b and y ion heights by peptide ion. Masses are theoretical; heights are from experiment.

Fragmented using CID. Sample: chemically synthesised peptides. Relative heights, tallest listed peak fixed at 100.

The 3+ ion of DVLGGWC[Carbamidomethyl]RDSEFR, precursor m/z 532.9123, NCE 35
Peak: 175.119 / 1 [y1]
Peak: 215.103 / 11 [b2]
Peak: 226.119 / 1 [y3++]
Peak: 269.635 / 1 [y4++]
Peak: 322.187 / 1 [y2]
Peak: 327.148 / 1 [y5++]
Peak: 328.187 / 4 [b3]
Peak: 385.208 / 1 [b4]
Peak: 405.199 / 1 [y6++]
Peak: 442.230 / 1 [b5]
Peak: 451.230 / 1 [y3]
Peak: 472.724 / 1 [b8++]
Peak: 485.214 / 2 [y7++]
Peak: 538.262 / 1 [y4]
Peak: 573.753 / 1 [b10++]
Peak: 578.254 / 2 [y8++]
Peak: 606.764 / 8 [y9++]
Peak: 628.309 / 2 [b6]
Peak: 635.275 / 49 [y10++]
Peak: 638.275 / 1 [b11++]
Peak: 653.289 / 2 [y5]
Peak: 691.817 / 100 [y11++]
Peak: 711.809 / 1 [b12++]
Peak: 788.340 / 1 [b7]
Peak: 809.390 / 1 [y6]

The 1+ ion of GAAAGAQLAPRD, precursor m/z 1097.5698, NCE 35
Peak: 328.162 / 2 [b5]
Peak: 387.199 / 10 [y3]
Peak: 399.199 / 10 [b6]
Peak: 458.236 / 8 [y4]
Peak: 527.257 / 5 [b7]
Peak: 571.320 / 6 [y5]
Peak: 640.341 / 22 [b8]
Peak: 699.378 / 7 [y6]
Peak: 711.378 / 27 [b9]
Peak: 770.416 / 7 [y7]
Peak: 827.437 / 15 [y8]
Peak: 898.474 / 8 [y9]
Peak: 964.532 / 100 [b11]
Peak: 969.511 / 19 [y10]
Peak: 1040.548 / 8 [y11]

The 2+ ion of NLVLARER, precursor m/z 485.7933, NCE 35
Peak: 175.119 / 43 [y1]
Peak: 228.134 / 46 [b2]
Peak: 266.154 / 3 [y4++]
Peak: 304.162 / 12 [y2]
Peak: 322.696 / 13 [y5++]
Peak: 327.203 / 63 [b3]
Peak: 372.230 / 47 [y6++]
Peak: 398.737 / 3 [b7++]
Peak: 428.772 / 22 [y7++]
Peak: 440.287 / 6 [b4]
Peak: 460.263 / 10 [y3]
Peak: 511.324 / 2 [b5]
Peak: 531.300 / 26 [y4]
Peak: 644.384 / 53 [y5]
Peak: 667.425 / 12 [b6]
Peak: 743.452 / 31 [y6]
Peak: 796.468 / 100 [b7]
Peak: 856.536 / 1 [y7]

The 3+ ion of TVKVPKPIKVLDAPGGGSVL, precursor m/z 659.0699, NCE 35
Peak: 201.123 / 1 [b2]
Peak: 231.170 / 2 [y2]
Peak: 263.173 / 1 [b5++]
Peak: 318.202 / 1 [y3]
Peak: 327.221 / 1 [b6++]
Peak: 329.218 / 2 [b3]
Peak: 375.224 / 1 [y4]
Peak: 428.287 / 7 [b4]
Peak: 432.245 / 1 [y5]
Peak: 432.289 / 1 [b8++]
Peak: 489.267 / 1 [y6]
Peak: 496.337 / 3 [b9++]
Peak: 525.340 / 1 [b5]
Peak: 545.871 / 4 [b10++]
Peak: 586.320 / 12 [y7]
Peak: 602.413 / 7 [b11++]
Peak: 613.361 / 2 [y13++]
Peak: 653.434 / 1 [b6]
Peak: 659.926 / 1 [b12++]
Peak: 695.445 / 10 [b13++]
Peak: 725.935 / 1 [y15++]
Peak: 750.487 / 2 [b7]
Peak: 772.384 / 9 [y9]
Peak: 772.482 / 9 [b15++]
Peak: 774.461 / 9 [y16++]
Peak: 800.993 / 4 [b16++]
Peak: 823.996 / 6 [y17++]
Peak: 829.504 / 8 [b17++]
Peak: 873.020 / 75 [b18++]
Peak: 885.468 / 2 [y10]
Peak: 888.043 / 18 [y18++]
Peak: 922.554 / 100 [b19++]
Peak: 937.577 / 1 [y19++]
Peak: 984.536 / 1 [y11]
Peak: 991.666 / 1 [b9]
Peak: 1090.735 / 1 [b10]
Peak: 1112.631 / 1 [y12]
Peak: 1203.819 / 1 [b11]
Peak: 1318.846 / 1 [b12]
Peak: 1322.768 / 1 [y14]
Peak: 1389.883 / 1 [b13]
Peak: 1547.916 / 1 [y16]

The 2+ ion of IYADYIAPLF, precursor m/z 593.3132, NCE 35
Peak: 166.086 / 1 [y1]
Peak: 277.155 / 20 [b2]
Peak: 279.170 / 15 [y2]
Peak: 348.192 / 15 [b3]
Peak: 376.223 / 20 [y3]
Peak: 447.260 / 17 [y4]
Peak: 463.219 / 12 [b4]
Peak: 560.344 / 5 [y5]
Peak: 626.282 / 100 [b5]
Peak: 723.408 / 13 [y6]
Peak: 739.366 / 2 [b6]
Peak: 810.403 / 24 [b7]
Peak: 838.435 / 8 [y7]
Peak: 907.456 / 21 [b8]
Peak: 909.472 / 17 [y8]
Peak: 1020.540 / 56 [b9]
Peak: 1072.535 / 3 [y9]

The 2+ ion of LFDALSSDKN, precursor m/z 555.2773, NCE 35
Peak: 261.156 / 34 [y2]
Peak: 261.160 / 34 [b2]
Peak: 332.169 / 1 [y6++]
Peak: 376.183 / 38 [y3]
Peak: 376.187 / 38 [b3]
Peak: 425.201 / 1 [y8++]
Peak: 447.224 / 23 [b4]
Peak: 463.215 / 29 [y4]
Peak: 489.251 / 2 [b9++]
Peak: 498.735 / 4 [y9++]
Peak: 550.247 / 10 [y5]
Peak: 560.308 / 5 [b5]
Peak: 647.340 / 12 [b6]
Peak: 663.331 / 30 [y6]
Peak: 734.368 / 24 [y7]
Peak: 734.372 / 24 [b7]
Peak: 849.395 / 100 [y8]
Peak: 849.399 / 100 [b8]
Peak: 977.494 / 51 [b9]
Peak: 996.463 / 5 [y9]

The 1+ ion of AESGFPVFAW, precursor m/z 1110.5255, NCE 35
Peak: 345.140 / 1 [b4]
Peak: 423.203 / 4 [y3]
Peak: 492.209 / 5 [b5]
Peak: 522.271 / 1 [y4]
Peak: 589.262 / 2 [b6]
Peak: 619.324 / 98 [y5]
Peak: 688.330 / 38 [b7]
Peak: 766.392 / 7 [y6]
Peak: 823.414 / 5 [y7]
Peak: 835.398 / 41 [b8]
Peak: 906.436 / 100 [b9]
Peak: 910.446 / 14 [y8]
Peak: 1039.488 / 1 [y9]

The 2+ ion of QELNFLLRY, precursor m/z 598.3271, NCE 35
Peak: 182.081 / 8 [y1]
Peak: 258.108 / 9 [b2]
Peak: 282.679 / 1 [y4++]
Peak: 338.182 / 84 [y2]
Peak: 356.213 / 1 [y5++]
Peak: 371.193 / 14 [b3]
Peak: 413.235 / 2 [y6++]
Peak: 451.266 / 71 [y3]
Peak: 469.777 / 10 [y7++]
Peak: 485.235 / 6 [b4]
Peak: 507.790 / 100 [b8++]
Peak: 534.298 / 1 [y8++]
Peak: 564.350 / 80 [y4]
Peak: 632.304 / 3 [b5]
Peak: 711.419 / 47 [y5]
Peak: 745.388 / 5 [b6]
Peak: 825.462 / 35 [y6]
Peak: 858.472 / 8 [b7]
Peak: 938.546 / 29 [y7]
Peak: 1014.573 / 1 [b8]
Peak: 1067.588 / 1 [y8]

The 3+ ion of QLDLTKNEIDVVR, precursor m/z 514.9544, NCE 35
Peak: 175.119 / 4 [y1]
Peak: 187.132 / 1 [y3++]
Peak: 242.150 / 4 [b2]
Peak: 274.187 / 6 [y2]
Peak: 301.187 / 5 [y5++]
Peak: 350.205 / 1 [b6++]
Peak: 357.177 / 3 [b3]
Peak: 365.708 / 1 [y6++]
Peak: 373.256 / 17 [y3]
Peak: 422.730 / 7 [y7++]
Peak: 470.261 / 4 [b4]
Peak: 471.748 / 6 [b8++]
Peak: 486.777 / 24 [y8++]
Peak: 488.283 / 100 [y4]
Peak: 537.301 / 38 [y9++]
Peak: 571.309 / 2 [b5]
Peak: 593.843 / 19 [y10++]
Peak: 601.367 / 31 [y5]
Peak: 635.338 / 1 [b11++]
Peak: 651.357 / 44 [y11++]
Peak: 699.404 / 2 [b6]
Peak: 707.899 / 4 [y12++]
Peak: 730.409 / 9 [y6]
Peak: 813.446 / 1 [b7]
Peak: 844.452 / 9 [y7]
Peak: 942.489 / 1 [b8]
Peak: 1073.595 / 1 [y9]
Peak: 1170.600 / 1 [b10]

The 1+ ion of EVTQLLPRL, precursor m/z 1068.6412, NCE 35
Peak: 330.166 / 1 [b3]
Peak: 385.256 / 20 [y3]
Peak: 458.225 / 5 [b4]
Peak: 498.340 / 12 [y4]
Peak: 571.309 / 22 [b5]
Peak: 611.424 / 12 [y5]
Peak: 684.393 / 12 [b6]
Peak: 739.482 / 7 [y6]
Peak: 781.445 / 1 [b7]
Peak: 840.530 / 10 [y7]
Peak: 937.547 / 95 [b8]
Peak: 939.599 / 100 [y8]

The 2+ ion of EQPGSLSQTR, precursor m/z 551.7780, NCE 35
Peak: 175.119 / 1 [y1]
Peak: 258.108 / 10 [b2]
Peak: 276.167 / 3 [y2]
Peak: 346.190 / 1 [y6++]
Peak: 355.161 / 1 [b3]
Peak: 404.225 / 2 [y3]
Peak: 412.183 / 1 [b4]
Peak: 423.227 / 100 [y8++]
Peak: 487.257 / 1 [y9++]
Peak: 491.257 / 17 [y4]
Peak: 499.215 / 1 [b5]
Peak: 604.341 / 6 [y5]
Peak: 612.299 / 1 [b6]
Peak: 691.373 / 2 [y6]
Peak: 699.331 / 1 [b7]
Peak: 748.395 / 1 [y7]
Peak: 827.389 / 1 [b8]
Peak: 845.448 / 48 [y8]
Peak: 928.437 / 1 [b9]